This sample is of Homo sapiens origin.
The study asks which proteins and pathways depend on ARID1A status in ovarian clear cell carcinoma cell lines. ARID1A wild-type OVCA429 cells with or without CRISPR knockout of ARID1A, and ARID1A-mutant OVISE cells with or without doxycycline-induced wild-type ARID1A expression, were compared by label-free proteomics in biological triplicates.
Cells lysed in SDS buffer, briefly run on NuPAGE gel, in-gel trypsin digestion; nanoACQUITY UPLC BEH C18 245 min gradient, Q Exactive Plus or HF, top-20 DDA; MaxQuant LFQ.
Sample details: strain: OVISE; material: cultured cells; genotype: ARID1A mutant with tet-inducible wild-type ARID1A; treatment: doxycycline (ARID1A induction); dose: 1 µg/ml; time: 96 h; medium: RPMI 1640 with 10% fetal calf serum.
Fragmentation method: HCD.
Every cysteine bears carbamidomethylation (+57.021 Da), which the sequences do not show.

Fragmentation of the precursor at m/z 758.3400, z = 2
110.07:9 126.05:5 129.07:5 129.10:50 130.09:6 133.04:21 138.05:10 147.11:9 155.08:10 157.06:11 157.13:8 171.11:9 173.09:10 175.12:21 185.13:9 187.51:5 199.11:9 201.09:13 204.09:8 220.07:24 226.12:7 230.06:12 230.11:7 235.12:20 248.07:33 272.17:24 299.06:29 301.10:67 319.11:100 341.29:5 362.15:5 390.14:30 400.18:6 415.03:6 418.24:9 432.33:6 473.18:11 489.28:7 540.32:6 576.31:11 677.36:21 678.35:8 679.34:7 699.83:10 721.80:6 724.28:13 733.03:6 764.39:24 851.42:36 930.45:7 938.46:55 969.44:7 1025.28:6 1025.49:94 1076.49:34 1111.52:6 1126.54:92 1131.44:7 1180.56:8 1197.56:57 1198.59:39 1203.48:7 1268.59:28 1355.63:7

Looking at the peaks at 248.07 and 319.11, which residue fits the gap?
Delta = 71.04; match: alanine (A) (residue mass 71.04).

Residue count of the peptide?
16 residues long.

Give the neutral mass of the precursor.
With 1.00728 as the proton mass, (m/z − 1.00728) × 2 = 1514.665 Da.

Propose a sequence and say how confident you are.
CSAATSSSSTSAGSVR (99%)

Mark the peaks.
- y1, 175.12
- y4, 418.24
- y5, 489.28
- y6, 576.31
- y7, 677.36
- y8, 764.39
- y9, 851.42
- y10, 938.46
- y11, 1025.49
- y12, 1126.54
- y13, 1197.56
- y14, 1268.59
- y15, 1355.63
- b2, 248.07
- b3, 319.11
- b4, 390.14
- y13-NH3, 1180.56
- b2-H2O, 230.06
- b3-H2O, 301.10
- b5-H2O, 473.18
- a1, 133.04
- a2, 220.07
- internal AG, 129.07
- internal AT-H2O, 155.08
- internal AT, 173.09
- internal SAA, 230.11

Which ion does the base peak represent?
You are looking at b3 at m/z 319.11, which corresponds to the first 3 residues (CSA), charge 1+.

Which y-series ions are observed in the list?
y1, y4, y5, y6, y7, y8, y9, y10, y11, y12, y13, y14 and y15.